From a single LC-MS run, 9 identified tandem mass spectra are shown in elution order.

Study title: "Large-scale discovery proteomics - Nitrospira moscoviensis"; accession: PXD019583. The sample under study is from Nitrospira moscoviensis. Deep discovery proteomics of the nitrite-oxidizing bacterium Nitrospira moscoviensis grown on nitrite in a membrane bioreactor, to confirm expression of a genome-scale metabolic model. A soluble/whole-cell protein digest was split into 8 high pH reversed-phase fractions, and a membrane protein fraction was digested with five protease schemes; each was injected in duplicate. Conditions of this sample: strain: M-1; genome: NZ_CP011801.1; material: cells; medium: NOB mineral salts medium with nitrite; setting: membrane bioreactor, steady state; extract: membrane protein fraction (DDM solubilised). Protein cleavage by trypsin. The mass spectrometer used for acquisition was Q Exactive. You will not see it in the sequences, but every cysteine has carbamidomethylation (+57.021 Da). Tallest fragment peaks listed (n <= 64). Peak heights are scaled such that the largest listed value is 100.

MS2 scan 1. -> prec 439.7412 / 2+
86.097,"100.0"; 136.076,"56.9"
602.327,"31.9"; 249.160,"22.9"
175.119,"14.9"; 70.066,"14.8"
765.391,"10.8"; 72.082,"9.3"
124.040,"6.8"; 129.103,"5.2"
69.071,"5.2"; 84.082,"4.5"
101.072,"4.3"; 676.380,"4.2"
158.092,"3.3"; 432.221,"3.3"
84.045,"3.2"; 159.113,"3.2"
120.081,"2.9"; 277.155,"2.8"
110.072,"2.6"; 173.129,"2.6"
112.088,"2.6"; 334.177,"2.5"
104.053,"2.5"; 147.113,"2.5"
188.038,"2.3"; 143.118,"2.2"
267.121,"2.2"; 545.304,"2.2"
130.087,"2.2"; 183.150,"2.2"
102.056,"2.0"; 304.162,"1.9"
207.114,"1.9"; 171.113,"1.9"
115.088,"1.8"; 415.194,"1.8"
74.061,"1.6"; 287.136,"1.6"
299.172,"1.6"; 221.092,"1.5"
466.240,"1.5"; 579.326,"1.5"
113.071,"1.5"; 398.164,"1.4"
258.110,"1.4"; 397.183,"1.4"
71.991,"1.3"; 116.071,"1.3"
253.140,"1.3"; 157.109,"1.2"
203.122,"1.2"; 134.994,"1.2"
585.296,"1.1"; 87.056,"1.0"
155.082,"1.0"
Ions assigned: 175.119 = y(1) | 304.162 = y(2) | 432.221 = y(3) | 545.304 = y(4) | 602.327 = y(5) | 765.391 = y(6) | 277.155 = b(2) | 334.177 = b(3) | 157.109 = y(1)-H2O | 158.092 = y(1)-NH3 | 287.136 = y(2)-NH3 | 415.194 = y(3)-NH3 | 585.296 = y(5)-NH3 | 249.160 = a(2) | 143.118 = GL-CO internal | 171.113 = GL internal | 221.092 = YG internal | 258.110 = QE internal | 299.172 = GLQ internal | 84.045 = Imm-E-H2O | 86.097 = Imm-L/I | 101.072 = Imm-Q | 102.056 = Imm-E | 112.088 = Imm-R-NH3 | 136.076 = Imm-Y
Candidates, best first:
1. IYGLQER (99%)
Modifications: none
Chemical formula: C39H63N11O12
Precursor error: +2.4 ppm
Matched intensity: 74%
Bonds covered: 6 of 6
Protein's organism: Nitrospira moscoviensis
Residues the ladder does not order: none

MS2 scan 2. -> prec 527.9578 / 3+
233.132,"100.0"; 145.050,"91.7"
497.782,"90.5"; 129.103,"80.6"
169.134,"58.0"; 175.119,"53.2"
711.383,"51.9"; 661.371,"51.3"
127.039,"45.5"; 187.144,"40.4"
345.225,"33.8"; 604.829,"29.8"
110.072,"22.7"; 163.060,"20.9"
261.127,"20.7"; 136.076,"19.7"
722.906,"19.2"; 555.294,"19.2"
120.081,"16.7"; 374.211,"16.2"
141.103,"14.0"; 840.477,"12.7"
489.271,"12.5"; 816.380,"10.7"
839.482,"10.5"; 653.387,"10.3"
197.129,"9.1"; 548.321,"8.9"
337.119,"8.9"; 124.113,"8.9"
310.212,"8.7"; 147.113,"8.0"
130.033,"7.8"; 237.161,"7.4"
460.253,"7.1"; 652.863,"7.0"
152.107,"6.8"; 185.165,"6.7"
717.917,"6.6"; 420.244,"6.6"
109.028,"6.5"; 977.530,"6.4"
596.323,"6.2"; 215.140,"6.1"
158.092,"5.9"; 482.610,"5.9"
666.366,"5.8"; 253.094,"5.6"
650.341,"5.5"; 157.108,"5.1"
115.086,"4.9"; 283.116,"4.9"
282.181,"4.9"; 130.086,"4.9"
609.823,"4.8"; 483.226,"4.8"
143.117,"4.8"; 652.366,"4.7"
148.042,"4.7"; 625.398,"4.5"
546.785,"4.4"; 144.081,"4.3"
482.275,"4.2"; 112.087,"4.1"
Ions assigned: 175.119 = y(1) | 345.225 = y(3) | 460.253 = y(4) | 497.782 = y(8) 2+ | 555.294 = y(9) 2+ | 604.829 = y(10) 2+ | 661.371 = y(11) 2+ | 717.917 = y(12) 2+ | 261.127 = b(2) | 374.211 = b(3) | 157.108 = y(1)-H2O | 158.092 = y(1)-NH3 | 839.482 = y(7)-H2O | 840.477 = y(7)-NH3 | 420.244 = y(7)-H2O 2+ | 977.530 = y(8)-NH3 | 489.271 = y(8)-NH3 2+ | 546.785 = y(9)-NH3 2+ | 652.366 = y(11)-H2O 2+ | 652.863 = y(11)-NH3 2+ | 197.129 = b(2)-CH4SO | 310.212 = b(3)-CH4SO | 233.132 = a(2) | 253.094 = DH internal | 110.072 = Imm-H | 112.087 = Imm-R-NH3
Candidates, best first:
1. M(ox)ILVDHQIRDAVR (99%)
Modifications: oxidation on M1
Chemical formula: C67H116N22O20S
Precursor error: +3.7 ppm
Matched intensity: 47%
Bonds covered: 8 of 12
Protein's organism: Nitrospira moscoviensis
Residues the ladder does not order: H6-R9, A11-V12

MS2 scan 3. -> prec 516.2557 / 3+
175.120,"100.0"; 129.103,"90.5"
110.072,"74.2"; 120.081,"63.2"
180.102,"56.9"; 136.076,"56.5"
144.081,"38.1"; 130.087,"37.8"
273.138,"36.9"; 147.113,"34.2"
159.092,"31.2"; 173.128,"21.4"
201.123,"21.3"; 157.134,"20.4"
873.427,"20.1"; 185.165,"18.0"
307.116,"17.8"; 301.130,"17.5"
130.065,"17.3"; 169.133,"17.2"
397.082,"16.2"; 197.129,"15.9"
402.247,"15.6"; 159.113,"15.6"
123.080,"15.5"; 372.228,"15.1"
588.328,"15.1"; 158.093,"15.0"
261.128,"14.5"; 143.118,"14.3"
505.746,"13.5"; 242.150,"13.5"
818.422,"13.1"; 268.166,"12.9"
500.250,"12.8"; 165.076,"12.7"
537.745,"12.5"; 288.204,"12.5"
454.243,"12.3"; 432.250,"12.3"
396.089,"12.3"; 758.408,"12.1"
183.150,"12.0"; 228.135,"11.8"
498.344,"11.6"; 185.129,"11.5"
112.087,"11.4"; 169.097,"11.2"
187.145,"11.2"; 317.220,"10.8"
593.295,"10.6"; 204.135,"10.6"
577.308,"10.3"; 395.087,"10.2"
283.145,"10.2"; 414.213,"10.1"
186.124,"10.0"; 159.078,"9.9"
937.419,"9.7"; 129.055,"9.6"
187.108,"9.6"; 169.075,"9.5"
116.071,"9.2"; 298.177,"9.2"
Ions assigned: 175.120 = y(1) | 402.247 = y(3) | 588.328 = y(4) | 937.419 = y(7) | 537.745 = y(8) 2+ | 261.128 = b(2) | 158.093 = y(1)-NH3 | 873.427 = y(7)-CH4SO | 505.746 = y(8)-CH4SO 2+ | 197.129 = b(2)-CH4SO | 414.213 = WVQ internal | 110.072 = Imm-H | 112.087 = Imm-R-NH3 | 159.092 = Imm-W
Candidates, best first:
1. LM(ox)LVHDM(ox)SWVQR (99%)
Modifications: oxidation on M2 and oxidation on M7
Chemical formula: C67H107N19O19S2
Precursor error: +1.3 ppm
Matched intensity: 27%
Bonds covered: 6 of 11
Protein's organism: Nitrospira moscoviensis
Residues the ladder does not order: L1-M2, L3-V4, D6-S8, V10-Q11

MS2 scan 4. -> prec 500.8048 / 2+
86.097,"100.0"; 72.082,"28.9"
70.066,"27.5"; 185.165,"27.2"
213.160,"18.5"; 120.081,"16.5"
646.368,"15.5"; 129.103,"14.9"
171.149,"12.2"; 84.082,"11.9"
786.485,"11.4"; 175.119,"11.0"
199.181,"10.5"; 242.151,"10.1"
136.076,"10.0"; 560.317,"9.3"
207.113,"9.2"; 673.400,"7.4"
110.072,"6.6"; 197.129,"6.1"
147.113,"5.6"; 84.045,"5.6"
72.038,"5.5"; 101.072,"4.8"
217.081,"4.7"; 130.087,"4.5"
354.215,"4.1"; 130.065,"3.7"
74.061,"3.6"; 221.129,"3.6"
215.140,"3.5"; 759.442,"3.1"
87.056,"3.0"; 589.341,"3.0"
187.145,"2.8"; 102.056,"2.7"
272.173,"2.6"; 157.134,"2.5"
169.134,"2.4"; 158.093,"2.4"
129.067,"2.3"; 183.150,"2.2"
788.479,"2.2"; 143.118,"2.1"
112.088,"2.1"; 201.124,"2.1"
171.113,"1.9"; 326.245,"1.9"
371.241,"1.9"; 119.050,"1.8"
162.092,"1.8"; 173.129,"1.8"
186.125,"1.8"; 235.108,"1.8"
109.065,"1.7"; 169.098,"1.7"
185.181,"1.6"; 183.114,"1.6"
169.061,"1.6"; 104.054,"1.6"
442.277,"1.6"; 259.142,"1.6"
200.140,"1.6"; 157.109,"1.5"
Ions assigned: 175.119 = y(1) | 371.241 = y(3) | 442.277 = y(4) | 589.341 = y(5) | 646.368 = y(6) | 129.067 = b(2) | 242.151 = b(3) | 157.109 = y(1)-H2O | 158.093 = y(1)-NH3 | 354.215 = y(3)-NH3 | 101.072 = a(2) | 143.118 = IG-CO internal | 169.098 = AP internal | 169.134 = PV-CO internal | 171.113 = IG internal | 197.129 = PV internal | 70.066 = Imm-P | 72.082 = Imm-V | 86.097 = Imm-L/I | 112.088 = Imm-R-NH3 | 120.081 = Imm-F
Candidates, best first:
1. GALIGFAPVR (90%)
Modifications: none
Chemical formula: C47H77N13O11
Precursor error: +8.5 ppm
Matched intensity: 51%
Bonds covered: 7 of 9
Protein's organism: Nitrospira moscoviensis
Residues the ladder does not order: G1-A2, P8-V9
Further peaks fit a co-eluting peptide: VILIGNLTR/2 at m/z 499.82, with 213.160 = b(2) | 326.245 = b(3) | 560.317 = y(5) | 673.400 = y(6) | 786.485 = y(7)

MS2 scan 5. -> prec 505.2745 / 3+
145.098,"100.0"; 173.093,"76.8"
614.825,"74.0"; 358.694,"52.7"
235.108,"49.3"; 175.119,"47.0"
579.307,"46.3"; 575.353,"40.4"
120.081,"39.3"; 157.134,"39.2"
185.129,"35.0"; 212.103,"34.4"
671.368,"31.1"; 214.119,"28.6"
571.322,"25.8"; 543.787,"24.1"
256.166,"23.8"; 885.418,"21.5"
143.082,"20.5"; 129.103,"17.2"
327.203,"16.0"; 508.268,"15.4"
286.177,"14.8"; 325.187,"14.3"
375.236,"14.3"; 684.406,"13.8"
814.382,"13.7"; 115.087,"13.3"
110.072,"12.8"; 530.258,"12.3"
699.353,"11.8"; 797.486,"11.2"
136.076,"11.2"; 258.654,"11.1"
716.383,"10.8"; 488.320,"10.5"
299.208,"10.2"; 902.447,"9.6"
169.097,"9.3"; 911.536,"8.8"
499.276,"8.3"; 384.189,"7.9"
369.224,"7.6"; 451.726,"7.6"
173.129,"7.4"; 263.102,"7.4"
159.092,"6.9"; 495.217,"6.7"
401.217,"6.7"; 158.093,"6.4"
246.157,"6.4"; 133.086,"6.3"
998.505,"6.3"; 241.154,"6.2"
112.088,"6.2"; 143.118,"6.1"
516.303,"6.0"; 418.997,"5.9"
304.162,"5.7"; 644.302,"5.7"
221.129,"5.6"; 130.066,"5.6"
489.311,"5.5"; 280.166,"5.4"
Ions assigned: 175.119 = y(1) | 246.157 = y(2) | 516.303 = y(4) | 258.654 = y(4) 2+ | 716.383 = y(6) | 358.694 = y(6) 2+ | 902.447 = y(8) | 451.726 = y(8) 2+ | 508.268 = y(9) 2+ | 543.787 = y(10) 2+ | 579.307 = y(11) 2+ | 614.825 = y(12) 2+ | 671.368 = y(13) 2+ | 173.093 = b(2) | 286.177 = b(3) | 158.093 = y(1)-NH3 | 699.353 = y(6)-NH3 | 814.382 = y(7)-NH3 | 885.418 = y(8)-NH3 | 145.098 = a(2) | 499.276 = precursor-H2O 3+ | 115.087 = AA-CO internal | 143.082 = AA internal | 157.134 = AI-CO internal | 185.129 = AI internal | 214.119 = AAA internal | 256.166 = AIA internal | 327.203 = AIAA internal | 112.088 = Imm-R-NH3
Candidates, best first:
1. TAIAAALADAENRAR (99%)
Modifications: none
Chemical formula: C62H108N22O22
Precursor error: +0.5 ppm
Matched intensity: 63%
Bonds covered: 10 of 14
Protein's organism: Nitrospira moscoviensis
Residues the ladder does not order: T1-A2, A8-D9, A10-E11, N12-R13

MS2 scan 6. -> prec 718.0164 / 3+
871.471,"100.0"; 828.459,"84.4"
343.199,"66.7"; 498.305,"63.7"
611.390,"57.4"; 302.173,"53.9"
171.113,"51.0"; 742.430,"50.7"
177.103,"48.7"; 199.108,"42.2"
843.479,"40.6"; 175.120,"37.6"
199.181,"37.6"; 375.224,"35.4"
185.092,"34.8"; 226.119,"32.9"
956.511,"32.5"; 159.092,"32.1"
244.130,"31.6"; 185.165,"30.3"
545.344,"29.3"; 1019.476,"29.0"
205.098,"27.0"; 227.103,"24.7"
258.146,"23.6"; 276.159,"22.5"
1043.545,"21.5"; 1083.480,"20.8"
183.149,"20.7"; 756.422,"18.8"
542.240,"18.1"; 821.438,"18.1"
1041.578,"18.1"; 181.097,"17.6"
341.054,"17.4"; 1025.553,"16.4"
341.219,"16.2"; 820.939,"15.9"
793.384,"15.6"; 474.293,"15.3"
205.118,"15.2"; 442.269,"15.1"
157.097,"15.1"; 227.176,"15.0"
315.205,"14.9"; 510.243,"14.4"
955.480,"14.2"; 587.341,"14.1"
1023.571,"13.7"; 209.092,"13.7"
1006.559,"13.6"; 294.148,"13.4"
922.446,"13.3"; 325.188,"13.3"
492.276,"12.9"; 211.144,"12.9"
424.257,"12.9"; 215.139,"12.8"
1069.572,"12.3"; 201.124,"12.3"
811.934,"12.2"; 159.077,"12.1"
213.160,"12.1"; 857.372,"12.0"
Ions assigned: 294.148 = y(2) | 857.372 = y(7) | 1083.480 = y(9) | 542.240 = y(9) 2+ | 498.305 = b(4) | 611.390 = b(5) | 742.430 = b(6) | 871.471 = b(7) | 1069.572 = b(9) | 1019.476 = y(9)-CH4SO | 510.243 = y(9)-CH4SO 2+ | 843.479 = a(7) | 1041.578 = a(9)
Candidates, best first:
1. RLLDIMEPTPETM(ox)DSLM(ox)K (90%)
Modifications: oxidation on M13 and oxidation on M17
Chemical formula: C90H154N22O32S3
Precursor error: +0.6 ppm
Matched intensity: 27%
Bonds covered: 7 of 17
Protein's organism: Nitrospira moscoviensis
Residues the ladder does not order: R1-D4, P8-T9, P10-E11, T12-L16, M17-K18

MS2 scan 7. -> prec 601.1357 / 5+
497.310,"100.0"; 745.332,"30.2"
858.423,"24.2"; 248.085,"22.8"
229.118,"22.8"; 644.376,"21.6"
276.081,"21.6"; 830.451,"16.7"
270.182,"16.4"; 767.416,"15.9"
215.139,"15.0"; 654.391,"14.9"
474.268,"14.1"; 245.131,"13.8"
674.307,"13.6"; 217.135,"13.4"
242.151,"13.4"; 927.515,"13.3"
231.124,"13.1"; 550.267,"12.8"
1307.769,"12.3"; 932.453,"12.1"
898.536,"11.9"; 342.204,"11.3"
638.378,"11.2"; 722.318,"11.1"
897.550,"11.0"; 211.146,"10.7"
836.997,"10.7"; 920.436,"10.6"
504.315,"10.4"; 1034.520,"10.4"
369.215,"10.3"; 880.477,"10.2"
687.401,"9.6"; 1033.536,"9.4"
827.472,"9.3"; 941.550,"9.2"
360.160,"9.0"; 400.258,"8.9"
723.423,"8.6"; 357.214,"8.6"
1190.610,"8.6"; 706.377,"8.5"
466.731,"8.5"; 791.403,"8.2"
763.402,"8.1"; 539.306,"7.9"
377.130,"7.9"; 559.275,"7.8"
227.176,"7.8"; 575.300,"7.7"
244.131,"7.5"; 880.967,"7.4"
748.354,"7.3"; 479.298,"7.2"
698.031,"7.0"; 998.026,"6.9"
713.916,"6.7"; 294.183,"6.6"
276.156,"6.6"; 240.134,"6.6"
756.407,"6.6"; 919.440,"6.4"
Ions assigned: 276.156 = y(2) | 1307.769 = y(11) | 654.391 = y(11) 2+ | 244.131 = b(2) | 357.214 = b(3) | 559.275 = b(5) | 674.307 = b(6) | 745.332 = b(7) | 858.423 = b(8) | 713.916 = y(12)-H2O 2+
Candidates, best first:
1. KDLSDDALLDLMVKHPDLIQRPIVEK (90%)
Modifications: none
Chemical formula: C133H225N35O41S
Precursor error: +3.4 ppm
Matched intensity: 16%
Bonds covered: 8 of 25
Protein's organism: Nitrospira moscoviensis
Residues the ladder does not order: K1-D2, S4-D5, L9-H15, P16-V24, E25-K26

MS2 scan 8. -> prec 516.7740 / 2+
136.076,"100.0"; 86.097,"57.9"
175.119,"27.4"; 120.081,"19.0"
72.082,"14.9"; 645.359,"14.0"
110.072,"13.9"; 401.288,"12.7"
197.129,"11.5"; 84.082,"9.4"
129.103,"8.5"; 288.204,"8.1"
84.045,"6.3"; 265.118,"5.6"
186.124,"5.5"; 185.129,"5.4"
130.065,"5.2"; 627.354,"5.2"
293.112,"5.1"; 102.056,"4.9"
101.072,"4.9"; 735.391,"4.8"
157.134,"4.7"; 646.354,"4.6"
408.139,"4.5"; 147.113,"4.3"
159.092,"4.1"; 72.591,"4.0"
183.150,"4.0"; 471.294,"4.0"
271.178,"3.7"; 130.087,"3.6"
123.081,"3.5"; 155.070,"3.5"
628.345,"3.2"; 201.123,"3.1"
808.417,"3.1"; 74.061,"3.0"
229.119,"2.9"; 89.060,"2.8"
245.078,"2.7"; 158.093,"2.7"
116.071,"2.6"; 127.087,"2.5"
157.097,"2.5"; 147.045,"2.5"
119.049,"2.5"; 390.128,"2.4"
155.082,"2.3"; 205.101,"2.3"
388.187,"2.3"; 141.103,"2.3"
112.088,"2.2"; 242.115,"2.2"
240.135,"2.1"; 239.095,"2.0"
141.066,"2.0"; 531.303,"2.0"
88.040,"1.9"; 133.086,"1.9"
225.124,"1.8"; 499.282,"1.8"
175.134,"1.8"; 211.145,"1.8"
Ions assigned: 175.119 = y(1) | 288.204 = y(2) | 401.288 = y(3) | 645.359 = y(5) | 808.417 = y(6) | 225.124 = b(2) | 388.187 = b(3) | 158.093 = y(1)-NH3 | 271.178 = y(2)-NH3 | 627.354 = y(5)-H2O | 84.045 = a(1) | 197.129 = a(2) | 201.123 = DL-CO internal | 229.119 = DL internal | 245.078 = ED internal | 265.118 = YE-CO internal | 293.112 = YE internal | 390.128 = YED-H2O internal | 408.139 = YED internal | 86.097 = Imm-L/I | 88.040 = Imm-D | 101.072 = Imm-Q | 102.056 = Imm-E | 112.088 = Imm-R-NH3 | 136.076 = Imm-Y
Candidates, best first:
1. (pyro)-QLYEDLIR (99%)
Modifications: cyclisation to pyroglutamate on the N-terminus
Chemical formula: C47H73N11O15
Precursor error: +4.5 ppm
Matched intensity: 63%
Bonds covered: 5 of 7
Protein's organism: Nitrospira moscoviensis
Residues the ladder does not order: Q1-L2, E4-D5

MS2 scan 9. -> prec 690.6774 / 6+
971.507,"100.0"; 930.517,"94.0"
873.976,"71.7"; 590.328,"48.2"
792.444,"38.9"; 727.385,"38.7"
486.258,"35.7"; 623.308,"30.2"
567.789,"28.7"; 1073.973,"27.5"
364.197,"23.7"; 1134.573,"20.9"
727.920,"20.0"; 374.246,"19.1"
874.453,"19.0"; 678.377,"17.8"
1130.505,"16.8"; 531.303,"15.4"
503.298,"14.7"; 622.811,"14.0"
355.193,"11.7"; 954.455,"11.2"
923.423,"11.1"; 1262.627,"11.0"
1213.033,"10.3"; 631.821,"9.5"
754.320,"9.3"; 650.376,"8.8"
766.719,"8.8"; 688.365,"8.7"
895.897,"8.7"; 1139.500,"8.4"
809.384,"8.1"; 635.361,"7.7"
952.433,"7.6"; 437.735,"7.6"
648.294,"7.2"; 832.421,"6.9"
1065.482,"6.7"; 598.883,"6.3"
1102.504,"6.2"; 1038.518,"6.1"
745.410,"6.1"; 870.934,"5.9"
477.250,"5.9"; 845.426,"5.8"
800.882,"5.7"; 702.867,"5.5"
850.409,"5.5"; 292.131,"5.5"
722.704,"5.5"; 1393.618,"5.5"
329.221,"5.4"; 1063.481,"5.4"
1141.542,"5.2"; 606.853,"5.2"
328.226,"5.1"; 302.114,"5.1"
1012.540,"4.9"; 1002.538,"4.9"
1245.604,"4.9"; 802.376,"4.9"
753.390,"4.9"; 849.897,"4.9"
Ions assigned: 503.298 = y(4) | 590.328 = y(5) | 727.385 = y(6) | 364.197 = y(6) 2+ | 874.453 = y(7) | 437.735 = y(7) 2+ | 971.507 = y(8) | 486.258 = y(8) 2+ | 1134.573 = y(9) | 567.789 = y(9) 2+ | 1262.627 = y(10) | 631.821 = y(10) 2+ | 688.365 = y(11) 2+ | 374.246 = b(3) | 355.193 = y(6)-H2O 2+ | 477.250 = y(8)-H2O 2+ | 1245.604 = y(10)-NH3 | 622.811 = y(10)-H2O 2+ | 623.308 = y(10)-NH3 2+ | 292.131 = QY internal | 302.114 = WD internal
Candidates, best first:
1. LLFMGGEIGQGREWAHDHSVEWDLLQYPFHSSLQR (90%)
Modifications: none
Chemical formula: C188H272N52O53S
Precursor error: +7.2 ppm
Matched intensity: 46%
Bonds covered: 9 of 34
Protein's organism: Nitrospira moscoviensis
Residues the ladder does not order: L1-F3, M4-L24, S32-R35